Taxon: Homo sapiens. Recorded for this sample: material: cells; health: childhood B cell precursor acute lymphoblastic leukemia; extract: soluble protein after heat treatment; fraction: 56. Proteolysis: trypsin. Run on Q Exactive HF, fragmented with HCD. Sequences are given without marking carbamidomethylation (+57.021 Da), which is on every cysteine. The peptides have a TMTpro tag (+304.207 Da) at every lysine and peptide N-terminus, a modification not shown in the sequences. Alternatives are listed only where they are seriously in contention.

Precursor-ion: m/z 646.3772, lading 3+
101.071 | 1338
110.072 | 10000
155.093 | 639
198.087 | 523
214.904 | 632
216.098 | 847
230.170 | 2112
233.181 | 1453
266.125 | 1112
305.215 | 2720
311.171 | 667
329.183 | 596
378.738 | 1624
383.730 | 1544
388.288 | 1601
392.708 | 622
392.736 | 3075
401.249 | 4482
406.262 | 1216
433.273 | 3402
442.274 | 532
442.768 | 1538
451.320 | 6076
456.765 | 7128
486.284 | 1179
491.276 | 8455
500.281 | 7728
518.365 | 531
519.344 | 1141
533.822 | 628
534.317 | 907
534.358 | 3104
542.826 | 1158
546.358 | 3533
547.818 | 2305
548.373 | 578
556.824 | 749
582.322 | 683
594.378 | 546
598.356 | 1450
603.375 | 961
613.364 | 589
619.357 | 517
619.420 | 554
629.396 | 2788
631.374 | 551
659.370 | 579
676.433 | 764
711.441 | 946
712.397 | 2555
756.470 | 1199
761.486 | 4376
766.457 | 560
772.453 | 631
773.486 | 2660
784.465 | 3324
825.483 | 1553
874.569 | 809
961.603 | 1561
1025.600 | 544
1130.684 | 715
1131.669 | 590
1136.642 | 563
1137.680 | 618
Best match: QLTHQSIINM[Oxidation]K (0.99)
PTMs: oxidation on M10
Mass error: +1.9 ppm
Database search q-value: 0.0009
Species: Homo sapiens
Precursor neutral mass: 1936.110 Da
Order not shown by the fragments: T3-H4
Ions assigned: 451.320 y1 +K; 598.356 y2 +M[Oxidation]; 712.397 y3 +N; 825.483 y4 +I; 1025.600 y6 +SI; 433.273 b1 +Q; 546.358 b2 +L; 784.465 b4 +TH; 392.736 b4++; 456.765 b5++ +Q; 500.281 b6++ +S; 556.824 b7++ +I; 613.364 b8++ +I; 534.358 y2-CH4SO; 761.486 y4-CH4SO; 874.569 y5-CH4SO; 961.603 y6-CH4SO; 1136.642 y7-NH3; 629.396 b3-H2O; 766.457 b4-H2O; 383.730 b4-H2O++; 491.276 b6-H2O++; 547.818 b7-H2O++; 518.365 a2; 756.470 a4; 198.087 internal QS-H2O; 216.098 internal QS; 266.125 internal HQ; 311.171 internal QSI-H2O; 329.183 internal QSI; 101.071 imm(Q); 110.072 imm(H); 305.215 tag ion